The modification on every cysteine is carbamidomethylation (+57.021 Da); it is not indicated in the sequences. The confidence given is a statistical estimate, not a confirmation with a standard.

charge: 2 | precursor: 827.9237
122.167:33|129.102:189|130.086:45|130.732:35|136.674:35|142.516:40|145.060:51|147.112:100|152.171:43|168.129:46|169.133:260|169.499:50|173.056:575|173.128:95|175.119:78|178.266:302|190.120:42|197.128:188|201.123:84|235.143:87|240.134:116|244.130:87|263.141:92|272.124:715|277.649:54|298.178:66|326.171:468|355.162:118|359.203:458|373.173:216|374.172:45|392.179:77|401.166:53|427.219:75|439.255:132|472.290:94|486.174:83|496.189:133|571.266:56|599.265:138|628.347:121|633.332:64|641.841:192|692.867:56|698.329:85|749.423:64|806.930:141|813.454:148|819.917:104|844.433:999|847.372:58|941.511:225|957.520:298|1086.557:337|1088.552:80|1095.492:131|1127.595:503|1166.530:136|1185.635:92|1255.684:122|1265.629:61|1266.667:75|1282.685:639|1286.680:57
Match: (carb)-EVTPVELPNCNLVK
Posterior probability: 0.90
Close rivals: none close
Modified residues: carbamylation on the N-terminus
Formula: C71H119N19O24S
Precursor mass error: -4.1 ppm
Bond coverage: 9 of 13
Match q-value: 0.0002
Protein: Serum paraoxonase/arylesterase 1 (Pon1, P52430)
Organism: Mus musculus
Order not fixed by the main ion series: P8-N9, C10-V13
Ions assigned:
mz,ion
129.10,y(1)-H2O
130.09,y(1)-NH3
145.06,a(1)
147.11,y(1)
169.13,internal-PV-CO
173.06,b(1)
173.13,internal-VT-CO
197.13,internal-PV
201.12,internal-VT
244.13,a(2)
272.12,b(2)
298.18,internal-VTP
326.17,internal-PVE
355.16,b(3)-H2O
373.17,b(3)
427.22,internal-TPVE
439.26,internal-PVEL
486.17,internal-PNCN
633.33,y(5)
641.84,y(11)++
698.33,b(6)
844.43,y(7)
957.52,y(8)
1086.56,y(9)
1185.64,y(10)
1282.69,y(11)

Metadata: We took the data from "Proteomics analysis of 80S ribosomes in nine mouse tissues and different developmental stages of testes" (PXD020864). Taxonomy: Mus musculus. Experimental condition: material: liver; time: adult; extract: 80S ribosome (monosome) proteins. Digested with trypsin. Fragmentation by HCD; spectra measured on Orbitrap Fusion Lumos.